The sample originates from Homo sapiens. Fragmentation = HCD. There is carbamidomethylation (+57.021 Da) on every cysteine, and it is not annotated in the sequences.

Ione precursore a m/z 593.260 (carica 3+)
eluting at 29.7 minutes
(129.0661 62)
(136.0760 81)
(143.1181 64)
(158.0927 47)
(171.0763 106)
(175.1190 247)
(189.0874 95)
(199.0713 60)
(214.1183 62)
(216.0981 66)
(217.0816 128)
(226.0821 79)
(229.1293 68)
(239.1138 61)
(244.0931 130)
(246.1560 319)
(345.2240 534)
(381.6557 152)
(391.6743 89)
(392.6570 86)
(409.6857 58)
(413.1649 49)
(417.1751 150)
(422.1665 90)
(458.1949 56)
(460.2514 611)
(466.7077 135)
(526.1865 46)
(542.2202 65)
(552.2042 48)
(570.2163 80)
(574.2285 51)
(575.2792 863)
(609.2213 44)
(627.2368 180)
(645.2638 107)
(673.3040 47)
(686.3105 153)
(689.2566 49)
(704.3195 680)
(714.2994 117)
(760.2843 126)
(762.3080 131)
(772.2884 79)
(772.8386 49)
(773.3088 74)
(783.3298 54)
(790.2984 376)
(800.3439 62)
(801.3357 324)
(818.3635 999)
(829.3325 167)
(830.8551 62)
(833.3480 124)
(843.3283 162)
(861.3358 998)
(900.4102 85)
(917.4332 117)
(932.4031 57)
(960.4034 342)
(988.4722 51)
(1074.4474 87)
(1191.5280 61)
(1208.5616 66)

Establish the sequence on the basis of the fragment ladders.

The precursor's neutral mass is 1776.758 Da, given m/z 593.260 and charge 3+.

y series, C-terminal end first, starting from the mass of water plus a proton (19.018):
y1 175.1190: +156.1012 = R
y2 246.1560: +71.0370 = A
y3 345.2240: +99.0680 = V
y4 460.2514: +115.0274 = D
y5 575.2792: +115.0278 = D
y6 704.3195: +129.0403 = E
y7 818.3635: +114.0440 = N
y8 917.4332: +99.0697 = V
y9 988.4722: +71.0390 = A
y11 1208.5616: +220.0894 = a gap consistent with G + Y
End of the y ladder to MH+: 569.20 = residues not identified by this step

b ladder from the N-terminus, baseline proton = 1.007:
b2 217.0816: +216.0743 = a gap consistent with D + T, or E + S
b(n) 570.2163: +353.1347 = residues not identified by this step
b(n) 627.2368: +57.0205 = G
b(n) 790.2984: +163.0616 = Y
b(n) 861.3358: +71.0374 = A
b(n) 960.4034: +99.0676 = V
b(n) 1074.4474: +114.0440 = N

From these steps alone: [216.0743 Da][353.1347 Da]GYAVNEDDVAR.

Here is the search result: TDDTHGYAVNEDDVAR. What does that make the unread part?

- TD: calculated 216.075, observed 216.0743
- DTH: calculated 353.134, observed 353.1347
Calculated mass 1776.755 Da; observed 1776.758 Da.

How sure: 99%
Fragment annotation: 175.12 = y1, 246.16 = y2, 345.22 = y3, 460.25 = y4, 575.28 = y5, 704.32 = y6, 818.36 = y7, 409.69 = y7++, 917.43 = y8, 988.47 = y9, 1208.56 = y11, 673.30 = y12++, 217.08 = b2, 570.22 = b5, 627.24 = b6, 790.30 = b7, 861.34 = b8, 960.40 = b9, 1074.45 = b10, 158.09 = y1-NH3, 229.13 = y2-NH3, 686.31 = y6-H2O, 801.34 = y7-NH3, 900.41 = y8-NH3, 1191.53 = y11-NH3, 772.84 = y14-NH3++, 199.07 = b2-H2O, 552.20 = b5-H2O, 609.22 = b6-H2O, 772.29 = b7-H2O, 843.33 = b8-H2O, 422.17 = b8-H2O++, 189.09 = a2, 542.22 = a5, 762.31 = a7, 833.35 = a8, 214.12 = internal VN, 216.10 = internal NE-CO, 226.08 = internal NE-H2O, 239.11 = internal TH, 244.09 = internal NE, 136.08 = immonium Y